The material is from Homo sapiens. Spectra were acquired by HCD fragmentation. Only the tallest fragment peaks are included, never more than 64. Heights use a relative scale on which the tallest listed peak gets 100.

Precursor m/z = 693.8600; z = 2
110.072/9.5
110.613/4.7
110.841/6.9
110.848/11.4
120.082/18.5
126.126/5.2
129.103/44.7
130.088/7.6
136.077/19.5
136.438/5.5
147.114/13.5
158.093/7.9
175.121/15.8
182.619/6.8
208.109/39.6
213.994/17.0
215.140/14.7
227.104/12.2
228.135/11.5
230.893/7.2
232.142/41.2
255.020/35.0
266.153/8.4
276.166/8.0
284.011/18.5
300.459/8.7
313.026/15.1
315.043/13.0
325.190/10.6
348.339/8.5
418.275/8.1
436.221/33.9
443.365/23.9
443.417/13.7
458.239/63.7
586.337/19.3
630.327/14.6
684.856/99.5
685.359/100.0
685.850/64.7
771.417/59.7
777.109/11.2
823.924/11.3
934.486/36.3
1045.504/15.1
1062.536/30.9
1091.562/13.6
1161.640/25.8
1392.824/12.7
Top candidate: QPVQYGQKPEGR
Confidence: 90%
Runners-up: -
Modified residues: none; Chemical formula: C60H95N19O19; Theoretical neutral mass: 1385.7052 Da; Backbone bonds with an ion: 7 of 11; Protein: E1A-binding protein p400 (EP400, Q96L91); Location: 1465-1476; Species: Homo sapiens; Observed mass: 1385.705 Da; Residues the ladder does not order: Q1-V3, G6-Q7, P9-E10
Peak assignments: 175.12 [y1]; 232.14 [y2]; 458.24 [y4]; 586.34 [y5]; 771.42 [y7]; 934.49 [y8]; 1062.54 [y9]; 325.19 [b3]; 158.09 [y1-17]; 1045.50 [y9-17]; 208.11 [b2-18]; 436.22 [b4-17]; 684.86 [prec-18^2+]; 685.36 [prec-17^2+]; 227.10 [int PE]; 228.14 [int VQ]; 136.08 [imm Y]